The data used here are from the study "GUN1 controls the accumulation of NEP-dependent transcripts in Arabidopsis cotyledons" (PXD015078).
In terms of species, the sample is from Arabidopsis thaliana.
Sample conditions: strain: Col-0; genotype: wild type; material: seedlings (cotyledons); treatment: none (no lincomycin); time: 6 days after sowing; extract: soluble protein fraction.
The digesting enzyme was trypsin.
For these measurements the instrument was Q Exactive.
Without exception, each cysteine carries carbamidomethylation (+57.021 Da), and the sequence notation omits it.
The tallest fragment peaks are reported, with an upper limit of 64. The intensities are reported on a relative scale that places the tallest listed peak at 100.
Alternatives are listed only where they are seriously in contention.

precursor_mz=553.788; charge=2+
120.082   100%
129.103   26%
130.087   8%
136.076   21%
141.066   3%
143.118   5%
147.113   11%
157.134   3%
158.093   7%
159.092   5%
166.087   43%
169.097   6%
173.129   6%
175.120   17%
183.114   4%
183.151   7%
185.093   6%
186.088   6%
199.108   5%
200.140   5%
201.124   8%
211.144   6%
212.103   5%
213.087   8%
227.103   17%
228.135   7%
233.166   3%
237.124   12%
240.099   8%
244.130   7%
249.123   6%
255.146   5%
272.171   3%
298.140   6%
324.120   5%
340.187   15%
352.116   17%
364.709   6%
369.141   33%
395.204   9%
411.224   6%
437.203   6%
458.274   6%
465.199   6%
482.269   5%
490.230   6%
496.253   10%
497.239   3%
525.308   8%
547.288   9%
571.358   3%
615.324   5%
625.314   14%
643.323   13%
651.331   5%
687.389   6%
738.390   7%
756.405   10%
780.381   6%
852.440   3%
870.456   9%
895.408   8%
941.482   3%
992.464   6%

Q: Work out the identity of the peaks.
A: y1 +F 166.09, y2 +A 237.12, b4 395.20, b5 +T 496.25, b6 +F 643.32, b7 +L 756.41, b8 +N 870.46, b9 +A 941.48, b6-H2O 625.31, b7-H2O 738.39, b8-H2O 852.44, a6 615.32, imm F 120.08

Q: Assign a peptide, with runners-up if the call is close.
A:
1. GSLHTFLNAF	confident, 99%

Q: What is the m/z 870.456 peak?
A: m/z 870.456 is labelled b8, which refers to the first 8 residues (GSLHTFLN), charge 1+.

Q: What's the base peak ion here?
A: The peak at m/z 120.082 belongs to imm F, i.e. the immonium ion of phenylalanine.

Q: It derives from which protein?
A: Presequence protease 1, chloroplastic/mitochondrial (PREP1, Q9LJL3), residues 187 to 196; the same sequence is also encoded elsewhere (other genes: 7).

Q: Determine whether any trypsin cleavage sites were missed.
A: None were missed.